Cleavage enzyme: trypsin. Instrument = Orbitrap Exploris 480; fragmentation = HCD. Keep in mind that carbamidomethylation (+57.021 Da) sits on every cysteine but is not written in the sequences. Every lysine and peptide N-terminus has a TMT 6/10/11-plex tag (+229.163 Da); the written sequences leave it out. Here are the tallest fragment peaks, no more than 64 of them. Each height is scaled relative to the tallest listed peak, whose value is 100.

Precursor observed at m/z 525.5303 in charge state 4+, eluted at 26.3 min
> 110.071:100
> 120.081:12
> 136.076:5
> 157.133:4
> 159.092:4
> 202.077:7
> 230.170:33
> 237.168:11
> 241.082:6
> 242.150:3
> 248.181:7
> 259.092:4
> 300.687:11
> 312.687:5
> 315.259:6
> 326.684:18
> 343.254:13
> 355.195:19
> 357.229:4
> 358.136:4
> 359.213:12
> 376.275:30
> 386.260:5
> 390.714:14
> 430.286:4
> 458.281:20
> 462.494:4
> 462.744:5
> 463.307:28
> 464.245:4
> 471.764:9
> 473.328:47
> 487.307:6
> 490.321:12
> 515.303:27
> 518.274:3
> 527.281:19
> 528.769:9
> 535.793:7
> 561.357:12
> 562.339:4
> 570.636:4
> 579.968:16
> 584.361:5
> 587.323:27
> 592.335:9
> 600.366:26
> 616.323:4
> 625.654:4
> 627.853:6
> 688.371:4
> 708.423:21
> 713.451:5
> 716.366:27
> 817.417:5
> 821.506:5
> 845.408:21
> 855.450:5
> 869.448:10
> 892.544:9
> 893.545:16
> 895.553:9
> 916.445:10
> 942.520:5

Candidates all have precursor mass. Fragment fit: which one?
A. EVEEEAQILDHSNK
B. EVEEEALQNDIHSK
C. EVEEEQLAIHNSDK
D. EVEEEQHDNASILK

B fits best. A count of matched b and y ions gives 12 for A, 17 for B, 9 for C and 7 for D.

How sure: 99%
Interpreted peaks: 110.07 Imm-H, 230.17 intact tag, 241.08 int(EE-18), 242.15 int(LQ), 259.09 int(EE), 300.69 y3(2+), 357.23 y4(2+), 358.14 int(QND), 359.21 b1, 376.28 y1, 430.29 a2, 458.28 b2, 463.31 y2, 471.76 y6(2+), 527.28 y7-17(2+), 535.79 y7(2+), 587.32 b3, 592.34 y8(2+), 600.37 y3, 627.85 y9(2+), 688.37 a4, 713.45 y4, 716.37 b4, 817.42 a5, 845.41 b5, 916.45 b6, 942.52 y6